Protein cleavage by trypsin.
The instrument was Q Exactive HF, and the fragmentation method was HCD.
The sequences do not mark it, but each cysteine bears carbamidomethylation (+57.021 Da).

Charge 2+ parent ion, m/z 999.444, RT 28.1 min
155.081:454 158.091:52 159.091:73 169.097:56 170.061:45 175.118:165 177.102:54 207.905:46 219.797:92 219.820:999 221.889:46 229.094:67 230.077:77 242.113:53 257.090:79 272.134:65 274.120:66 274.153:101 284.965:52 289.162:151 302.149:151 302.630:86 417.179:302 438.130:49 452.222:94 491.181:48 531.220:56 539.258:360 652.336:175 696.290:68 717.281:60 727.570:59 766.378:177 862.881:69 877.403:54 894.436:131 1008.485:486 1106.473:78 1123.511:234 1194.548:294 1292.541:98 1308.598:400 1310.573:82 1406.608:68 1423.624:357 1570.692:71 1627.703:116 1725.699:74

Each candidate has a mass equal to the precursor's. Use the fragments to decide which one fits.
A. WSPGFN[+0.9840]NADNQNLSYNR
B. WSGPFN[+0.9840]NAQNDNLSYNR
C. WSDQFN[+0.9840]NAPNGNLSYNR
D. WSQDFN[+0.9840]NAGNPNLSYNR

Result: A, WSPGFN[+0.9840]NADNQNLSYNR. How many b and y ions match? 16 for A, 13 for B, 8 for C and 8 for D.

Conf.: 0.95
Assignments:
mz,ion
1008.485,y8
155.081,int PG
1308.598,y11
539.258,y4
1423.624,y12
417.179,int PGFN[+0.9840]
1194.548,y10
1123.511,y9
766.378,y6
652.336,y5
175.118,y1
302.149,int PGF
289.162,y2
894.436,y7
1627.703,y14
452.222,y3
1106.473,y9-NH3
230.077,int N[+0.9840]N
159.091,immonium W
1570.692,y13
862.881,y15++
1406.608,y12-NH3
274.120,b2
272.134,y2-NH3
531.220,int PGFN[+0.9840]N
877.403,y7-NH3
242.113,int SPG
158.091,y1-NH3